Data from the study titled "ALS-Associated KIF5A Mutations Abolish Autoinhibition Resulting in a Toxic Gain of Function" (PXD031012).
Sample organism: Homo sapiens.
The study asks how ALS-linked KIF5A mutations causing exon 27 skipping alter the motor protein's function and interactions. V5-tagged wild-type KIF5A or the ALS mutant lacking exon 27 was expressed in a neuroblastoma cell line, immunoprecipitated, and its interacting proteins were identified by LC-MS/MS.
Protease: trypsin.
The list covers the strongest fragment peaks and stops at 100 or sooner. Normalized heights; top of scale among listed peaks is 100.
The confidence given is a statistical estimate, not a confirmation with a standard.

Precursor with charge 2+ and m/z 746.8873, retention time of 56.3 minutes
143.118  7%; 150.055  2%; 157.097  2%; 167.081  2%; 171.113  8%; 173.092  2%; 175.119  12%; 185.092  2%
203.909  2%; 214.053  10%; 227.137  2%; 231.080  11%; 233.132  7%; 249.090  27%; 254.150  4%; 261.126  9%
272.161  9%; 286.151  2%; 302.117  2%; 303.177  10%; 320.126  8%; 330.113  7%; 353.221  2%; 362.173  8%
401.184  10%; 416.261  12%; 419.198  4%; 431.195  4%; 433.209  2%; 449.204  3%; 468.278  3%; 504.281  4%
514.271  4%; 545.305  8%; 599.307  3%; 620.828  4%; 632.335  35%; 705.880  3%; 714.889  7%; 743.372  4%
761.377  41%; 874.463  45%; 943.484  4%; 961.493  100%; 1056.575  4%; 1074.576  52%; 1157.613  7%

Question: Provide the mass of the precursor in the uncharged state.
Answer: 1491.760 Da, calculated as (m/z − 1.00728) × 2.

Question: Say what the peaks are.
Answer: 175.12 y1; 303.18 y2; 416.26 y3; 545.31 y4; 632.34 y5; 761.38 y6; 874.46 y7; 961.49 y8; 1074.58 y9; 171.11 b2; 272.16 b3; 419.20 b4; 286.15 y2-NH3; 743.37 y6-H2O; 943.48 y8-H2O; 1056.58 y9-H2O; 1157.61 y10-CH4SO; 254.15 b3-H2O; 401.18 b4-H2O; 468.28 b5-CH4SO; 514.27 b5-H2O; 143.12 a2; 714.89 p-CH4SO++; 173.09 int AT; 231.08 int TM[Oxidation]-H2O; 233.13 int M[Oxidation]L-CO; 249.09 int TM[Oxidation]; 261.13 int M[Oxidation]L; 302.12 int ATM[Oxidation]-H2O; 320.13 int ATM[Oxidation]; 362.17 int TM[Oxidation]L; 433.21 int ATM[Oxidation]L; 449.20 int TM[Oxidation]LS

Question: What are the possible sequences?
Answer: VATM[Oxidation]LSLESELQR (99%)

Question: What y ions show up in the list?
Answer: y1, y2, y3, y4, y5, y6, y7, y8 and y9.

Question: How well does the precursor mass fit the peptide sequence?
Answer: The deviation from the calculated m/z of 746.8874 is -0.2 ppm.